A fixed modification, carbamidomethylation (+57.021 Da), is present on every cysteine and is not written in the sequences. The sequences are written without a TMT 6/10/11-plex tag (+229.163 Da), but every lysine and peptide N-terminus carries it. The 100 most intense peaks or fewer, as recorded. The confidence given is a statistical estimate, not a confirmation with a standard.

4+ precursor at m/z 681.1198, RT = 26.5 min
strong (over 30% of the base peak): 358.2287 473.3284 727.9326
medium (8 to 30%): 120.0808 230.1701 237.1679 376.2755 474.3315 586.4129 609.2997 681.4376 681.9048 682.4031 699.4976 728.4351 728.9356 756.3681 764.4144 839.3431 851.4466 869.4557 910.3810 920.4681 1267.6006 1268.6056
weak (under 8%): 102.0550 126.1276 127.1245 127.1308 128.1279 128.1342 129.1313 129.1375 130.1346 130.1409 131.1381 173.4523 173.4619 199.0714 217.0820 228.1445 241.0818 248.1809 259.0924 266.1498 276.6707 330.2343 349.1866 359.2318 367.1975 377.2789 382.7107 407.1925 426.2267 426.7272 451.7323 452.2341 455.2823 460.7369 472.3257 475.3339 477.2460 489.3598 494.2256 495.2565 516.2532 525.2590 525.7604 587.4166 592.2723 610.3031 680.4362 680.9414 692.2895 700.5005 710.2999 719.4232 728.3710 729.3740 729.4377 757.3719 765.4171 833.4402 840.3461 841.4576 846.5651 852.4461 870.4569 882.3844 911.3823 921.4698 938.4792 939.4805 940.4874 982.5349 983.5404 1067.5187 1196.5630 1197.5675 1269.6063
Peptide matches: {"QPPPDSSEEAPPATQNFIIPK": "99%"}
Molecular formula: C117[13C]8H195N27[15N]2O38; Calculated mass: 2720.4427 Da; Explained intensity: 71%; Bond coverage: 13 of 20; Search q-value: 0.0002; Taxon: Homo sapiens; Observed mass: 2720.450 Da
Assignments:
* 102.0550 = immonium E
* 120.0808 = immonium F
* 126.1276 = tag reporter
* 127.1245 = tag reporter
* 127.1308 = tag reporter
* 128.1279 = tag reporter
* 128.1342 = tag reporter
* 129.1313 = tag reporter
* 129.1375 = tag reporter
* 130.1346 = tag reporter
* 130.1409 = tag reporter
* 131.1381 = tag reporter
* 199.0714 = internal SE-H2O
* 217.0820 = internal SE
* 230.1701 = whole tag
* 237.1679 = y2 2+
* 241.0818 = internal EE-H2O
* 259.0924 = internal EE
* 266.1498 = internal APP
* 330.2343 = a1
* 358.2287 = b1
* 359.2318 = b1 iso1
* 367.1975 = internal PPAT
* 376.2755 = y1
* 377.2789 = y1 iso1
* 407.1925 = internal PPPD
* 455.2823 = b2
* 473.3284 = y2
* 474.3315 = y2 iso1
* 475.3339 = y2 iso2
* 494.2256 = internal PPPDS
* 495.2565 = internal PPATQ
* 586.4129 = y3
* 587.4166 = y3 iso1
* 609.2997 = internal PPATQN
* 610.3031 = internal PPATQN iso1
* 699.4976 = y4
* 700.5005 = y4 iso1
* 719.4232 = y11-NH3 2+
* 727.9326 = y11 2+
* 728.4351 = y11 2+ iso1
* 728.9356 = y11 2+ iso2
* 729.4377 = y11 2+ iso3
* 764.4144 = b5
* 765.4171 = b5 iso1
* 833.4402 = b6-H2O
* 846.5651 = y5
* 851.4466 = b6
* 852.4461 = b6 iso1
* 920.4681 = b7-H2O
* 921.4698 = b7-H2O iso1
* 938.4792 = b7
* 939.4805 = b7 iso1
* 940.4874 = b7 iso2
* 1067.5187 = b8
* 1196.5630 = b9
* 1197.5675 = b9 iso1
* 1267.6006 = b10
* 1268.6056 = b10 iso1
* 1269.6063 = b10 iso2

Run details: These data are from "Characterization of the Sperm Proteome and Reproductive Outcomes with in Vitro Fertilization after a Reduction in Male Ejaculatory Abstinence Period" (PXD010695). The sample originates from Homo sapiens. Sample conditions: material: sperm from semen; clinical group: normal. Digestion protease: trypsin. MS/MS on Orbitrap Fusion, fragmentation by HCD.